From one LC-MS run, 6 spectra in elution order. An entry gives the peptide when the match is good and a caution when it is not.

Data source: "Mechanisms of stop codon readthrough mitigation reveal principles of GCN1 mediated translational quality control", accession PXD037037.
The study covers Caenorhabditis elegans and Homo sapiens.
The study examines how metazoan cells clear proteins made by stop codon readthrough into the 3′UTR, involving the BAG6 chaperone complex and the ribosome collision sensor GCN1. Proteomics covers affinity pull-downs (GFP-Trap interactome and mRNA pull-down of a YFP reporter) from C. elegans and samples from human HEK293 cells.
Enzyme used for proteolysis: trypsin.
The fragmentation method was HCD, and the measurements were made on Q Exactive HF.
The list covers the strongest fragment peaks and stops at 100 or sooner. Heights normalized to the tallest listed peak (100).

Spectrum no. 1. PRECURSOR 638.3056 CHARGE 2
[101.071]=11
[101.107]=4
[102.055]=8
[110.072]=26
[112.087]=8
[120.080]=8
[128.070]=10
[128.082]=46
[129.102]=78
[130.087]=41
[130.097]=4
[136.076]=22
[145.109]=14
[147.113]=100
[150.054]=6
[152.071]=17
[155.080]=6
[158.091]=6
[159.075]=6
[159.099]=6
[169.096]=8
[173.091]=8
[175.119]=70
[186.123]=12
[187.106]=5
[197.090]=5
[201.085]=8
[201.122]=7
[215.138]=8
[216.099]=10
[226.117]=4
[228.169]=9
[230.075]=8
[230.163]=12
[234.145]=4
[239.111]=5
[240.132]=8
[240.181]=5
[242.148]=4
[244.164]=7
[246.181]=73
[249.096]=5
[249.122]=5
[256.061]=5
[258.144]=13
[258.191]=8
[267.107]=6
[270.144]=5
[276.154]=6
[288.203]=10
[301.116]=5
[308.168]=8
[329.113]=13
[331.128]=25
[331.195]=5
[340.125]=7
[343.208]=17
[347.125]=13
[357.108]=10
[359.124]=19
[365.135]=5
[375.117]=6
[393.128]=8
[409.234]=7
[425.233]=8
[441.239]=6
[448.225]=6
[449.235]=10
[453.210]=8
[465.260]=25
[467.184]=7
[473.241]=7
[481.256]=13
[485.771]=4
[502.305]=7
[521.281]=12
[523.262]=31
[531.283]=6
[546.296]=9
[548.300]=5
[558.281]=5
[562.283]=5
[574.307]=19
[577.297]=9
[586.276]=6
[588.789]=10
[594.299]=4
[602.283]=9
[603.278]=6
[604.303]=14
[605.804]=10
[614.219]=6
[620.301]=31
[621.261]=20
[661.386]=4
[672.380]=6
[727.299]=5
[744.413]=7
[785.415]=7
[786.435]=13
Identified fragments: nothing assigned
Likeliest peptide: unidentified

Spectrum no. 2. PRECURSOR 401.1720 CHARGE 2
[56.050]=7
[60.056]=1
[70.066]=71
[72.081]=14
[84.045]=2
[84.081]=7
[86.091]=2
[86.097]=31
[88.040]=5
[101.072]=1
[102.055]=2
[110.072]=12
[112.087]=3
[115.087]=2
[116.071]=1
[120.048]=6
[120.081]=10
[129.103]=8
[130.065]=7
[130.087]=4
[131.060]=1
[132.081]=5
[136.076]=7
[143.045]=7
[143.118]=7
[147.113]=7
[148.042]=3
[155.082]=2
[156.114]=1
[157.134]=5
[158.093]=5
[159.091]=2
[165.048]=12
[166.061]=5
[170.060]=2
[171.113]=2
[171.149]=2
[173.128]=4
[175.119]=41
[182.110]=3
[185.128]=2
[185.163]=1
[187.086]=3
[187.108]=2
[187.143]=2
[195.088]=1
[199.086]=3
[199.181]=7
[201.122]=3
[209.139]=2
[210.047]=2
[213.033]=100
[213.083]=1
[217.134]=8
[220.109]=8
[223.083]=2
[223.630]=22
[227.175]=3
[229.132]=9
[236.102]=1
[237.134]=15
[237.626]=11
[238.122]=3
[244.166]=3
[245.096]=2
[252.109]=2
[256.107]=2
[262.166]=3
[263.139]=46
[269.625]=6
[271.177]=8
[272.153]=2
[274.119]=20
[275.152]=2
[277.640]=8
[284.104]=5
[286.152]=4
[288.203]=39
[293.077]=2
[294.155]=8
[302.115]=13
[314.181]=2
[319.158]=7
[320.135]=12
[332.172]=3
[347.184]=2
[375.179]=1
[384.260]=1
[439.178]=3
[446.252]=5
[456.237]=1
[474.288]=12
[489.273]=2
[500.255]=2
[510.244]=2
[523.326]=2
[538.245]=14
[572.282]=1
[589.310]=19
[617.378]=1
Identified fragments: nothing assigned
Likeliest peptide: unknown

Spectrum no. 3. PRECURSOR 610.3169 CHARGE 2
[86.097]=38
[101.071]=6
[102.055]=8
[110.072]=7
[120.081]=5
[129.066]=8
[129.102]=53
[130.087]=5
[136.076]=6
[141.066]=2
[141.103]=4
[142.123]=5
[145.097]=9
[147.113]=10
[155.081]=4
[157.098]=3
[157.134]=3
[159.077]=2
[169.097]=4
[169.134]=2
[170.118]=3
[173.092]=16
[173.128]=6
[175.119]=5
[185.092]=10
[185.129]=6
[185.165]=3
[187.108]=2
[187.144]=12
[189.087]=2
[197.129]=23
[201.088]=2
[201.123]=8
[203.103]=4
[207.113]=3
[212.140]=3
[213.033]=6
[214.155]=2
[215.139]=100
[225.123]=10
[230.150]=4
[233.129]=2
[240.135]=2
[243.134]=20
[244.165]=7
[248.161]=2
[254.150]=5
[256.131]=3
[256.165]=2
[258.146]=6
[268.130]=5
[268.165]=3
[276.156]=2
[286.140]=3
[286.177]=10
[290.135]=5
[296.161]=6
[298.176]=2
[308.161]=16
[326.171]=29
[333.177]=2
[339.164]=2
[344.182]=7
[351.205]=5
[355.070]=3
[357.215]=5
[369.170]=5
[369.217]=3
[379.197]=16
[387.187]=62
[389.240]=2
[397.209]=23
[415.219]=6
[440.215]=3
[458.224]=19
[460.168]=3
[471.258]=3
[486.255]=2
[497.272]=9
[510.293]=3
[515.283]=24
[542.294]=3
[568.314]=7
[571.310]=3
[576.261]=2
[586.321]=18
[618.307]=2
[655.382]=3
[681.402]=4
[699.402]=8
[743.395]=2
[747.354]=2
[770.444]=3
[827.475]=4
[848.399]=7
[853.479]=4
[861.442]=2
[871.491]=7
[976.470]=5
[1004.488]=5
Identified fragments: nothing assigned
Likeliest peptide: no reliable match

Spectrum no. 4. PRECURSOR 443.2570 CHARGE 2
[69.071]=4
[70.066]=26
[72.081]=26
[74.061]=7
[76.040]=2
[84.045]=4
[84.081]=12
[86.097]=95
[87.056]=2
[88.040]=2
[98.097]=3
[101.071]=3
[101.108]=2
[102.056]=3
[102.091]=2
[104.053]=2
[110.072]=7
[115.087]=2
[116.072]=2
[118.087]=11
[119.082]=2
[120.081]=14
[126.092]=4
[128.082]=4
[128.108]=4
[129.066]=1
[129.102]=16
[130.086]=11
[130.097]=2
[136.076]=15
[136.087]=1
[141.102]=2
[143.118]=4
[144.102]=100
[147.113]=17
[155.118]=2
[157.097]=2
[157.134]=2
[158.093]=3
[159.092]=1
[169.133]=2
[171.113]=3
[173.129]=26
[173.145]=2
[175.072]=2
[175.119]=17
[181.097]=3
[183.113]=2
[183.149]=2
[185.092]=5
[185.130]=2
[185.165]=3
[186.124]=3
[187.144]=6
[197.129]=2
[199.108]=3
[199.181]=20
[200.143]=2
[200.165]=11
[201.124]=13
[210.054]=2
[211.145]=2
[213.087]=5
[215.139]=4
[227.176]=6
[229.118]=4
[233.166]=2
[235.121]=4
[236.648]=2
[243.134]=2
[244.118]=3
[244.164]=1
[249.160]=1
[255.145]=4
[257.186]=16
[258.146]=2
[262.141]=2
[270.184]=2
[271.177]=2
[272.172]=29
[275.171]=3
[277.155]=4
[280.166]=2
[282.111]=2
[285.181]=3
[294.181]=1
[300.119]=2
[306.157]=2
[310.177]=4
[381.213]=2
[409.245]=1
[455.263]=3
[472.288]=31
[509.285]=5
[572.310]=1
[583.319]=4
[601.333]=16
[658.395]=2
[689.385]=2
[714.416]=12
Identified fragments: nothing assigned
Likeliest peptide: no confident match

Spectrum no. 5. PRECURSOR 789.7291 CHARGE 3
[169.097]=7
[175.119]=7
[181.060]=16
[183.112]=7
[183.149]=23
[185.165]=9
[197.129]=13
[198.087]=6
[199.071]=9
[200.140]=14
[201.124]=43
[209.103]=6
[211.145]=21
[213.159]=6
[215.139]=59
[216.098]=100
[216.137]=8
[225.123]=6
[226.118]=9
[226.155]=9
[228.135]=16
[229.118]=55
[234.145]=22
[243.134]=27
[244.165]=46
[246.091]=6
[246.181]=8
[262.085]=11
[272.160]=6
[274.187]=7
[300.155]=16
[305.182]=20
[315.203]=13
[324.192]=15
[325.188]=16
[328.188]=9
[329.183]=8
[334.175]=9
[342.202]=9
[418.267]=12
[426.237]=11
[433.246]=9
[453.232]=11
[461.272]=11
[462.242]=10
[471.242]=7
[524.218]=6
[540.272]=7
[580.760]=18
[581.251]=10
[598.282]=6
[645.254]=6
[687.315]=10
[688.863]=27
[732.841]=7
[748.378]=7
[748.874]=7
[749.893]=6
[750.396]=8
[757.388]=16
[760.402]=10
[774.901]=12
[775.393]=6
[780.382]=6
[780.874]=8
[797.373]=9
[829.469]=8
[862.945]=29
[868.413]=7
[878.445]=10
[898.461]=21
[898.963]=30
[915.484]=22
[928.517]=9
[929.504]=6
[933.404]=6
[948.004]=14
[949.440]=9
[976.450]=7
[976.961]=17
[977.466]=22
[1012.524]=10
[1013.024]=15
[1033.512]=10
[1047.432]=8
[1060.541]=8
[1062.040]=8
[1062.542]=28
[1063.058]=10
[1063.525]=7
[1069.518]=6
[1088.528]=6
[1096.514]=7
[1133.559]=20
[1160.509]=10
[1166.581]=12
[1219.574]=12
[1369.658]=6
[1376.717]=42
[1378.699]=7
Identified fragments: nothing assigned
Likeliest peptide: no reliable match

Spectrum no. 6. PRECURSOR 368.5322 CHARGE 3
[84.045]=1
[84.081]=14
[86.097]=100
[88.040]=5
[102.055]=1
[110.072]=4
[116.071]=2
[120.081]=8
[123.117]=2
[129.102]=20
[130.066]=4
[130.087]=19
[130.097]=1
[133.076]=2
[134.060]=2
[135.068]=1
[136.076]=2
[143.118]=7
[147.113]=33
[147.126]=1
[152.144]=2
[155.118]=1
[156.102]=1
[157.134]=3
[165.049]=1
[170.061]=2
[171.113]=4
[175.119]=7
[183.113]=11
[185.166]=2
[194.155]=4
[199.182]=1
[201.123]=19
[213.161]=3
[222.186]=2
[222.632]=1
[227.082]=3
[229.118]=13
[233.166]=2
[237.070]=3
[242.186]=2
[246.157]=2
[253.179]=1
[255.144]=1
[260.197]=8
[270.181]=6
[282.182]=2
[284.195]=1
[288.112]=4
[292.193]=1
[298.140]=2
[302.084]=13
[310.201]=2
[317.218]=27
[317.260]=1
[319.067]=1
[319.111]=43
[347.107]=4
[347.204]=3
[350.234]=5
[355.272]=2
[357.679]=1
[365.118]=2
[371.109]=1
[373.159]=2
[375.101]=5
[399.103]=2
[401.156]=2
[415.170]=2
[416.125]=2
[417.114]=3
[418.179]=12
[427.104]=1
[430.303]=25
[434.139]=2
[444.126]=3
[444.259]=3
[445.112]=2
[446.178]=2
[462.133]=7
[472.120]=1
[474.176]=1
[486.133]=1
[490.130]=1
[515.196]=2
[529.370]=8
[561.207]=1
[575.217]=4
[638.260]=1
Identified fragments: nothing assigned
Likeliest peptide: no reliable match